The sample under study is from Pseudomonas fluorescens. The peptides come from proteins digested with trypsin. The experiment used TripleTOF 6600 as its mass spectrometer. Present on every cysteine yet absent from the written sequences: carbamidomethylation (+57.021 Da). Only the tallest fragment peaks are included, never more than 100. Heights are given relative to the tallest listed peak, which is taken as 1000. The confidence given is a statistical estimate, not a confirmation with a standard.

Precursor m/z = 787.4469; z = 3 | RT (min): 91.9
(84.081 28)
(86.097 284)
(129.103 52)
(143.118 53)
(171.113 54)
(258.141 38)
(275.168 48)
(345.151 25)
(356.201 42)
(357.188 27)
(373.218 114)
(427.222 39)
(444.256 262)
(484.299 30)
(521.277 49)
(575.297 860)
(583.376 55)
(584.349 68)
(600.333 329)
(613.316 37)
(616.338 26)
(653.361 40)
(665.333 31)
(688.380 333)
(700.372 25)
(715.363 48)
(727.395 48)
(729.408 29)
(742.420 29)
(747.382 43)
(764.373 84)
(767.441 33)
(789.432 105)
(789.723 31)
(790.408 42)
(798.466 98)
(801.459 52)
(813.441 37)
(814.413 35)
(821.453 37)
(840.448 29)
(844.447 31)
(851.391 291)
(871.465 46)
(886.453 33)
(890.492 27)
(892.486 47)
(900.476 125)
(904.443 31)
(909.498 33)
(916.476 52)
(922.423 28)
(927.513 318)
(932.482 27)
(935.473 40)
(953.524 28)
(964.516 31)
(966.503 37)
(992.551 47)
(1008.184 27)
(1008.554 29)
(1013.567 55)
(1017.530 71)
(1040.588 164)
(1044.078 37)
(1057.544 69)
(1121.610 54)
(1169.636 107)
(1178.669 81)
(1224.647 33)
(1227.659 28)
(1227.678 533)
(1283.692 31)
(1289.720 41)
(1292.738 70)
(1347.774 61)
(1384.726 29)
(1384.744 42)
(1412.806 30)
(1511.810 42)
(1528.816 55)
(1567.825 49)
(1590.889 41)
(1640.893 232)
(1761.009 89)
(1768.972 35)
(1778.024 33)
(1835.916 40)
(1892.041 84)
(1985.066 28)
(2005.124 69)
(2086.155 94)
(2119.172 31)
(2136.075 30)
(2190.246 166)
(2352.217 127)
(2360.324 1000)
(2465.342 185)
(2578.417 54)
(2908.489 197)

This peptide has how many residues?
Its length is 22 residues.

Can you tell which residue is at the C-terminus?
K (lysine).

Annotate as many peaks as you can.
mz,ion
275.17,y2 +QK
600.33,y5 +PLD
715.36,y6 +D
900.48,y8 +GK
1013.57,y9 +L
1778.02,y16
1892.04,y17 +N
2005.12,y18 +I
2119.17,y19 +N
2190.25,y20 +A
171.11,b2 +AV
1121.61,b11
1347.77,b13 +LL
1761.01,b17
2086.16,b20 +PLD
129.10,y1-18
258.14,y2-17
143.12,a2
2360.32,p
84.08,immonium K-17
86.10,immonium L/I

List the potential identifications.
AVANINGPIRDLLLGKDPLDQK - secure

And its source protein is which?
Enolase (eno1, C3K6H6), residues 67 to 88.